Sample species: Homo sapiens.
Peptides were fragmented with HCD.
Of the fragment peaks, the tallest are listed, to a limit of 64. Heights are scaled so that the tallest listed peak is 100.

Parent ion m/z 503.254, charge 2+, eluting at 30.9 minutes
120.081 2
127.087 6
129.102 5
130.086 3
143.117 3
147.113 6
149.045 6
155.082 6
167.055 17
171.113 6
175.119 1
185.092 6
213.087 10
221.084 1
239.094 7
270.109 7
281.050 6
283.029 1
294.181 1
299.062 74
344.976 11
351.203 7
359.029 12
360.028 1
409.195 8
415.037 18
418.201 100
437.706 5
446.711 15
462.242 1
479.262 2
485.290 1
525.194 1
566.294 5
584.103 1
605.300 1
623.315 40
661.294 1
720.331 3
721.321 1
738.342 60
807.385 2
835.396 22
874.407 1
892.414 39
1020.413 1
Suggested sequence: LGPDGSQGFK 99%
Mods: none
Calculated mass: 1004.4927 Da
Bond coverage: 9 of 9
Precursor neutral mass: 1004.493 Da
Matched peaks: 147.113 is y1, 294.181 is y2, 351.203 is y3, 479.262 is y4, 566.294 is y5, 623.315 is y6, 738.342 is y7, 835.396 is y8, 418.201 is y8(2+), 892.414 is y9, 446.711 is y9(2+), 171.113 is b2, 129.102 is y1-18, 130.086 is y1-17, 605.300 is y6-18, 720.331 is y7-18, 721.321 is y7-17, 409.195 is y8-18(2+), 874.407 is y9-18, 437.706 is y9-18(2+), 143.117 is a2, 127.087 is int. GP-28, 155.082 is int. GP, 185.092 is int. PD-28, 213.087 is int. PD, 270.109 is int. GPD, 120.081 is imm(F)